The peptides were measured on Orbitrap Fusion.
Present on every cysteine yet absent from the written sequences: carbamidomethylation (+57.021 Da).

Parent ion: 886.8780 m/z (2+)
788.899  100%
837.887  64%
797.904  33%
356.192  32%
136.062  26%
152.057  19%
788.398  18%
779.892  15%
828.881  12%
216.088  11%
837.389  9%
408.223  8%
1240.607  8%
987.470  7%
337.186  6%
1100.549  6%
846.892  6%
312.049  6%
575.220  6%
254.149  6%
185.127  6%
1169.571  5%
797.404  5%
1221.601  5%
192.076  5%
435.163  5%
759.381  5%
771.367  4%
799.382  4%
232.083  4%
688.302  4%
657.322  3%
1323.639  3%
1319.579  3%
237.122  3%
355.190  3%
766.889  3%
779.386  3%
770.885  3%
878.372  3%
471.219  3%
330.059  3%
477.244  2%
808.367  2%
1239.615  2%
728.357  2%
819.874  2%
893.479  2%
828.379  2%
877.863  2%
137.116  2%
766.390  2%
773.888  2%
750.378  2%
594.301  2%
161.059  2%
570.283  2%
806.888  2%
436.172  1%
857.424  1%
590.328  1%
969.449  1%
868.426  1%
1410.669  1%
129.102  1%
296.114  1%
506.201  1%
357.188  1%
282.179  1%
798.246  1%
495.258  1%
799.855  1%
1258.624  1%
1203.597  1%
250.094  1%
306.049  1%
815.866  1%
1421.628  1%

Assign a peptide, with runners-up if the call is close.
1. SR(+10)T(ph)AS(ph)LTSAASVDGNR(+10) | fairly high

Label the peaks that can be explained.
y1 = 185.13, b2-NH3 = 237.12, b2 = 254.15, b3-H3PO4 = 337.19, y3 = 356.19, b4-H3PO4 = 408.22, b3 = 435.16, b3 iso1 = 436.17, y4 = 471.22, b4 = 506.20, y5 = 570.28, b5-H3PO4 = 575.22, y6 = 657.32, b6-H3PO4 = 688.30, y7 = 728.36, parent-H3PO4 2+ = 837.89, parent-H2O 2+ = 877.86, parent-NH3 2+ = 878.37, y10 = 987.47, y11 = 1100.55, y12-H3PO4 = 1169.57, y13-H3PO4 = 1240.61, b13-H3PO4 = 1319.58, y14-H3PO4 = 1421.63